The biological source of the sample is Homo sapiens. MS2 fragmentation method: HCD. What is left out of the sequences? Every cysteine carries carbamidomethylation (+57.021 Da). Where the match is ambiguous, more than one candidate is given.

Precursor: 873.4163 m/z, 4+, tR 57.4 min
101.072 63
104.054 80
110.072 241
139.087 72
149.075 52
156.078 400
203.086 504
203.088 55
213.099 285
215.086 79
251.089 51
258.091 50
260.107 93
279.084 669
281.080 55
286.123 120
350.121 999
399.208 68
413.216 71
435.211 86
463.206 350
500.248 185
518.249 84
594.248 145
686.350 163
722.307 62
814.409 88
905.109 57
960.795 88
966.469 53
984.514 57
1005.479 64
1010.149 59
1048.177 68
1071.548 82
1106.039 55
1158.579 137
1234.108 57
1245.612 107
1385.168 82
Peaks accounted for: [(101.072, "immonium Q"), (104.054, "immonium M"), (110.072, "immonium H"), (156.078, "y1"), (203.086, "internal-MA"), (213.099, "y2"), (215.086, "b2-CH4SO"), (251.089, "a2"), (260.107, "internal-MQ"), (279.084, "b2"), (286.123, "b3-CH4SO"), (350.121, "b3"), (399.208, "b4-CH4SO"), (413.216, "y4"), (435.211, "a4"), (463.206, "b4"), (500.248, "y5"), (594.248, "b5"), (686.350, "y7"), (722.307, "b6"), (814.409, "y8"), (966.469, "y29+++"), (984.514, "y10"), (1005.479, "y19++"), (1010.149, "y30+++"), (1071.548, "y11"), (1158.579, "y12"), (1234.108, "y24++"), (1245.612, "y13"), (1385.168, "y28++")]
Top candidate: M[Oxidation]MALMQGGSTGSLSLHNTFQHSSSGLQSVSSLGH
Confidence: medium, 70%
Also possible: MM[Oxidation]ALMQGGSTGSLSLHNTFQHSSSGLQSVSSLGH (very low, 30%)
Too few site-determining ions to place the modification firmly.
Taxon: Homo sapiens